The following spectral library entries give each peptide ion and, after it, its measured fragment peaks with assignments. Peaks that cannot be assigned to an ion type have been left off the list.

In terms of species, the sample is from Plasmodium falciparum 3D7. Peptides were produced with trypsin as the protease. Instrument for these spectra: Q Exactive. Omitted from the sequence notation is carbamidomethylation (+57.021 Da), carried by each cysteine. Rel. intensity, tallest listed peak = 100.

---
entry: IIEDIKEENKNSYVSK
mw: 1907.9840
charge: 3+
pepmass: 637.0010
msms:
  - [199.181, 100, "a2"]
  - [234.145, 50, "y2"]
  - [136.076, 46, "Imm-Y"]
  - [147.113, 30, "y1"]
  - [358.161, 28, "internal IED"]
  - [227.176, 27, "b2"]
  - [1682.823, 25, "y14"]
  - [245.077, 24, "internal ED"]
  - [1197.576, 15, "y10"]
  - [333.213, 14, "y3"]
  - [1438.749, 14, "y12"]
  - [240.134, 13, "internal KE-H2O"]
  - [697.352, 12, "y6"]
  - [1664.814, 10, "y14-H2O"]
  - [1553.779, 10, "y13"]
  - [243.135, 10, "internal IE"]
  - [1795.907, 9, "y15"]
  - [187.108, 9, "internal VS"]
  - [1325.677, 9, "y11"]
  - [215.140, 8, "internal IE-CO"]
  - [365.146, 8, "internal NSY"]
  - [1068.533, 7, "y9"]
  - [242.187, 7, "internal IK"]
  - [583.312, 4, "y5"]
  - [258.145, 4, "internal KE"]
  - [939.488, 4, "y8"]
  - [486.256, 4, "internal EDIK"]
  - [825.445, 4, "y7"]
  - [243.146, 4, "internal NK"]
  - [710.876, 4, "y12-H2O²⁺"]
Certainty: near certain, 99%

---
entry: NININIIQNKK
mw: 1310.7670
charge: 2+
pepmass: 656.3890
msms:
  - [200.140, 100, "a2"]
  - [129.102, 64, "y1-H2O"]
  - [228.134, 48, "b2"]
  - [147.113, 29, "y1"]
  - [342.178, 22, "b3"]
  - [130.086, 22, "y1-NH3"]
  - [101.071, 19, "Imm-Q"]
  - [857.521, 17, "y7"]
  - [1084.650, 15, "y9"]
  - [630.395, 11, "y5"]
  - [455.261, 9, "b4"]
  - [389.251, 7, "y3"]
  - [970.606, 7, "y8"]
  - [517.311, 7, "y4"]
  - [211.108, 6, "b2-NH3"]
  - [341.218, 6, "internal INI"]
  - [1067.623, 5, "y9-NH3"]
  - [275.208, 5, "y2"]
  - [743.476, 4, "y6"]
  - [101.108, 4, "Imm-K"]
  - [840.495, 4, "y7-NH3"]
Certainty: near certain, 99%

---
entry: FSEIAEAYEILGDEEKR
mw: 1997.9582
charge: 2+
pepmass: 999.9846
msms:
  - [346.140, 100, "b3-H2O"]
  - [1522.742, 99, "y13"]
  - [1251.622, 98, "y10"]
  - [733.349, 95, "y6"]
  - [1451.704, 90, "y12"]
  - [175.119, 88, "y1"]
  - [1322.659, 79, "y11"]
  - [364.150, 79, "b3"]
  - [846.430, 67, "y7"]
  - [1088.560, 63, "y9"]
  - [561.300, 57, "y4"]
  - [303.214, 52, "y2"]
  - [217.097, 47, "b2-H2O"]
  - [959.518, 47, "y8"]
  - [330.166, 38, "internal SEI"]
  - [235.108, 36, "b2"]
  - [544.276, 24, "y4-NH3"]
  - [272.124, 23, "internal AEA"]
  - [207.113, 23, "a2"]
Certainty: near certain, 99%

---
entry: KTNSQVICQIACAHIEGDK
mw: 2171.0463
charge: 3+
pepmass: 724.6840
msms:
  - [1000.450, 100, "y9"]
  - [771.434, 73, "b7"]
  - [658.351, 71, "b6"]
  - [929.412, 61, "y8"]
  - [341.218, 60, "internal QVI"]
  - [289.096, 40, "internal CQ"]
  - [1059.523, 37, "b9"]
  - [1113.534, 36, "y10"]
  - [698.346, 33, "y6"]
  - [448.203, 28, "y4"]
  - [769.379, 28, "y7"]
  - [440.170, 27, "internal ACAH"]
  - [559.282, 27, "b5"]
  - [561.287, 23, "y5"]
  - [1401.621, 23, "y12"]
  - [319.161, 23, "y3"]
  - [216.097, 22, "internal TN"]
  - [931.471, 19, "b8"]
  - [369.134, 15, "internal CAH"]
  - [198.087, 14, "internal TN-H2O"]
  - [542.257, 13, "b5-NH3"]
  - [630.354, 12, "a6"]
  - [402.179, 12, "internal ICQ"]
  - [500.730, 11, "y9²⁺"]
  - [1224.564, 11, "y11-NH3"]
  - [640.340, 11, "b6-H2O"]
  - [482.217, 10, "internal CAHI"]
  - [251.150, 10, "internal HI"]
  - [330.141, 10, "internal NSQ"]
  - [1514.706, 10, "y13"]
  - [429.208, 10, "internal NSQV"]
  - [228.134, 9, "internal QV"]
  - [329.679, 9, "b6²⁺"]
  - [1241.583, 8, "y11"]
  - [216.113, 8, "b4²⁺"]
  - [200.139, 8, "internal QV-CO"]
Certainty: very likely, 90%